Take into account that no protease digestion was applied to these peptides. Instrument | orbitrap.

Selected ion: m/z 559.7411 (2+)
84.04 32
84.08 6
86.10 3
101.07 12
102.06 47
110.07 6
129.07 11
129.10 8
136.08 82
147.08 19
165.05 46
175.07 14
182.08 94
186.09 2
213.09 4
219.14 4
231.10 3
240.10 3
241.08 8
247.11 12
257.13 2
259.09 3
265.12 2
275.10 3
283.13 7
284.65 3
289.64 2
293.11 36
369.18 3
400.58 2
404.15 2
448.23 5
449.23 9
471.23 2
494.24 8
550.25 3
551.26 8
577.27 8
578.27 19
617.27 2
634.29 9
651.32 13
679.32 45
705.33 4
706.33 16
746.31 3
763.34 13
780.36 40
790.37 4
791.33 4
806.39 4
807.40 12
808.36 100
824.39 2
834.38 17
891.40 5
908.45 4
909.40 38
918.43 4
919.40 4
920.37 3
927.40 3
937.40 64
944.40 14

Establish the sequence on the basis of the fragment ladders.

The neutral mass of the precursor (m/z 559.7411, 2+) is 1117.468 Da.

The b ladder begins at 1.007 (a proton) and is read from the N-terminus:
b2 175.07: +174.06 = a gap that could be A + C, or S + S
b4 494.24: +319.17 = a gap that could be R + Y
b5 551.26: +57.02 = G
b6 679.32: +128.06 = Q
b7 808.36: +129.04 = E
b8 937.40: +129.04 = E
Step from the final b ion to the whole peptide (MH+ - H2O): 163.06 = Y

Combined: <gap 174.06><gap 319.17>GQEEY. These steps give only the mass of each gap.

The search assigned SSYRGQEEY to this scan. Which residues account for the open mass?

The gap of 174.06 is SS, calculated 174.064.
The gap of 319.17 is YR, calculated 319.164.
Whole peptide: calculated 1117.468 Da, measured 1117.468.

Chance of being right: 99%
Matched peaks: 808.36 b7+, 182.08 y1+, 136.08 imm Y, 937.40 b8+, 102.06 imm E, 679.32 b6+, 780.36 a7+, 909.40 a8+, 293.11 y2-H2O+, 84.04 imm E-H2O, 147.08 a2+, 944.40 y7+, 175.07 b2+, 651.32 a6+, 763.34 y6-H2O+, 101.07 imm Q, 494.24 b4+, 551.26 b5+, 241.08 int EE-H2O, 791.33 b7-NH3+, 231.10 int EE-CO, 259.09 int EE, 920.37 b8-NH3+, 471.23 int RGQE, 186.09 int GQ